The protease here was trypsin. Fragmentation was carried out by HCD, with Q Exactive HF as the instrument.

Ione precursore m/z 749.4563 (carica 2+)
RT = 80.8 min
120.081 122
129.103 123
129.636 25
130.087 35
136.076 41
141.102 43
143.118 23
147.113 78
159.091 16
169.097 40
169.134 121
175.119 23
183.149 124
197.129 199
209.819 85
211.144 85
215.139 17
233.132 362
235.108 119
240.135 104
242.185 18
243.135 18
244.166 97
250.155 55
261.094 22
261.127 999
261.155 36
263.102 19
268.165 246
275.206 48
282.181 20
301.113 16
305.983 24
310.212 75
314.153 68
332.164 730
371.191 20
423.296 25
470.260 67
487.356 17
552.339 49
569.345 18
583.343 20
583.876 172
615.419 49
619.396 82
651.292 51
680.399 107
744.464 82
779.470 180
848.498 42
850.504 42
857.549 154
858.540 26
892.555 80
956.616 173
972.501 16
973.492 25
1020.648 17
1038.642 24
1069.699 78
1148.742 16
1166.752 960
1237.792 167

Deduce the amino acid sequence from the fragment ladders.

Neutral precursor mass: 1496.898 Da, from m/z 749.4563 at charge 2+.

y ladder (C-terminus first), start = water + proton (19.018):
y1 147.113: +128.095 = K
y2 275.206: +128.093 = K
y4 487.356: +212.150 = a gap that fits L/I + V (order open)
y5 615.419: +128.063 = Q
y6 744.464: +129.045 = E
y7 857.549: +113.085 = L/I
y8 956.616: +99.067 = V
y9 1069.699: +113.083 = L/I
y10 1166.752: +97.053 = P
y11 1237.792: +71.040 = A
Beyond the last y ion, up to the whole peptide (MH+): 260.11 = a gap that fits L/I + M(+15.99), or P + Y (order open)

b series, read from the N-terminus, beginning at a proton (1.007):
b2 261.127: +260.120 = a gap that fits L/I + M(+15.99), or P + Y (order open)
b3 332.164: +71.037 = A

Combined: [260.120 Da]APLVLEQ[212.150 Da]KK. These steps give only the mass of each gap. Mass does not tell L from I, so L stands for either.

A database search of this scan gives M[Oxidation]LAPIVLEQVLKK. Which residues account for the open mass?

M[Oxidation]L accounts for the 260.120 gap (calc. 260.119).
VL accounts for the 212.150 gap (calc. 212.152).
The whole peptide comes to 1496.900 Da, against 1496.898 measured.

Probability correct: 0.99
Ions assigned: 147.11: y1 +K, 275.21: y2 +K, 487.36: y4 +VL, 615.42: y5 +Q, 744.46: y6 +E, 857.55: y7 +L, 956.62: y8 +V, 1069.70: y9 +I, 1166.75: y10 +P, 583.88: y10++, 1237.79: y11 +A, 619.40: y11++, 261.13: b2 +M[Oxidation]L, 332.16: b3 +A, 129.10: y1-H2O, 130.09: y1-NH3, 1148.74: y10-H2O, 197.13: b2-CH4SO, 268.17: b3-CH4SO, 314.15: b3-H2O, 233.13: a2, 141.10: int. AP-CO, 169.10: int. AP, 183.15: int. PI-CO, 211.14: int. PI, 215.14: int. LE-CO, 242.19: int. LK, 243.14: int. LE, 282.18: int. LAP, 310.21: int. PIV, 371.19: int. LEQ, 423.30: int. PIVL, 470.26: int. VLEQ, 552.34: int. PIVLE, 680.40: int. PIVLEQ